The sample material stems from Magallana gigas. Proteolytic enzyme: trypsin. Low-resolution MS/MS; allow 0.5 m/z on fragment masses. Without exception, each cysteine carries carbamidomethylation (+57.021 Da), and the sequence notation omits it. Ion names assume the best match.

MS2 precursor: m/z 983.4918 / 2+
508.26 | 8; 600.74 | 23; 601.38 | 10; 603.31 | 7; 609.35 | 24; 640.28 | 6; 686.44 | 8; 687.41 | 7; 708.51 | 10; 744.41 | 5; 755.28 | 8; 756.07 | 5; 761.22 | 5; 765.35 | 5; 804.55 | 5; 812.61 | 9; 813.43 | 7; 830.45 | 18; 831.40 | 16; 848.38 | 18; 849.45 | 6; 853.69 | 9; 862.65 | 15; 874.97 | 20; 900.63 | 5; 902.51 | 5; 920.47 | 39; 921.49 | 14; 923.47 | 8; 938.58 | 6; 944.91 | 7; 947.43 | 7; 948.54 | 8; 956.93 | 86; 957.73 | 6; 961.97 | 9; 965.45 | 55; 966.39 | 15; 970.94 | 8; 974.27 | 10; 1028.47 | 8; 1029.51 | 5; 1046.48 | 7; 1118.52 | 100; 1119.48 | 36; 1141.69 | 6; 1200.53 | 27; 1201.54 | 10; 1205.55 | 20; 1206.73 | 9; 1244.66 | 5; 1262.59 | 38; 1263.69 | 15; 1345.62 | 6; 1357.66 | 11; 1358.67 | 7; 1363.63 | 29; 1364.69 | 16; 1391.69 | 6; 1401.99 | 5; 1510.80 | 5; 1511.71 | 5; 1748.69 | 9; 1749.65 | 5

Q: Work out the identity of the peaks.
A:
y3+	508.26
y4+	609.35
y5+	708.51
y7+	920.47
y9+	1118.52
y10+	1205.55
y11+	1262.59
y12+	1363.63
y13+	1510.80
y15++	862.65
b5+	603.31
b7+	761.22
b8+	848.38
b10+	1046.48
b13+	1357.66
y7-H2O+	902.51
y11-H2O+	1244.66
y12-H2O+	1345.62
b6-H2O+	686.44
b7-NH3+	744.41
b8-H2O+	830.45
b10-H2O+	1028.47
p-H2O++	974.27
b8+ M+1	849.45
y7+ M+1	921.49
y9+ M+1	1119.48
y10+ M+1	1206.73
y11+ M+1	1263.69
b13+ M+1	1358.67
y12+ M+1	1364.69
y13+ M+1	1511.71

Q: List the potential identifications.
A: LEVNFTGSPTPDVTWFR
Estimated probability: 0.99

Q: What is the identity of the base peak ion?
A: What appears at m/z 1118.52 is y9+, namely the last 9 residues (PTPDVTWFR), charge 1+.

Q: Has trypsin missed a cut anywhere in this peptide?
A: Count: 0.

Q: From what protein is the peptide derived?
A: Titin (CGI_10016808, K1R2G8), residues 2481 to 2497 (other genes whose proteins hold it: 3).